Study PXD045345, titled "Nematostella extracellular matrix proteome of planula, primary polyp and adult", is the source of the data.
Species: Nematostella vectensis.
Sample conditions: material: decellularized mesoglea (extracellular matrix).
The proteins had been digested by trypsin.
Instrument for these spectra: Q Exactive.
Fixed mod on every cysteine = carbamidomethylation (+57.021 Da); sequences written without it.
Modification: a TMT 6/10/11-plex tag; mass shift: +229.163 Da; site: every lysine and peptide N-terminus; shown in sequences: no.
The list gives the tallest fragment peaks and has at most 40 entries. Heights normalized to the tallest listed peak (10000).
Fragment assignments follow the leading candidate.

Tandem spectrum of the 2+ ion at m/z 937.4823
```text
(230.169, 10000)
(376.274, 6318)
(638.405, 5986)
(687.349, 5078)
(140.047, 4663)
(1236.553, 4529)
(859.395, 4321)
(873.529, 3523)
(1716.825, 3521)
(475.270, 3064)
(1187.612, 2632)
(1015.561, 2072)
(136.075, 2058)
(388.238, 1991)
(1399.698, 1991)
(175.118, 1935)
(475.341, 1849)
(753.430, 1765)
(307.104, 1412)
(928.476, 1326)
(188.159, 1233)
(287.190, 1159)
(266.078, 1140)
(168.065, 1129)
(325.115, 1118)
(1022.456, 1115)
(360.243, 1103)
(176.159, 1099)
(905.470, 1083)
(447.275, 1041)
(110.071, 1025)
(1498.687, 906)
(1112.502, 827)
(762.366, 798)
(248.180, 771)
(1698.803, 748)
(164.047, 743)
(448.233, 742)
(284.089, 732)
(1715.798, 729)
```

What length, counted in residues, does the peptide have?
It contains 13 residues.

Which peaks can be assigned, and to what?
230.17 tag ion, 376.27 y(1), 638.41 y(3), 687.35 b(5), 1236.55 b(10), 859.40 b(7), 475.27 b(3), 1187.61 y(8), 1015.56 y(6), 136.08 imm Y, 388.24 b(2), 1399.70 y(10), 475.34 y(2), 753.43 y(4), 928.48 precursor-H2O^2, 287.19 b(1), 1022.46 b(8), 360.24 a(2), 447.28 a(3), 1498.69 b(12)

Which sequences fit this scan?
GTSPDGDYVDYVK
Certainty: near certain, 99%

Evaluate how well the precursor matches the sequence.
Using the theoretical m/z of 937.4828, one obtains an error of -0.6 ppm.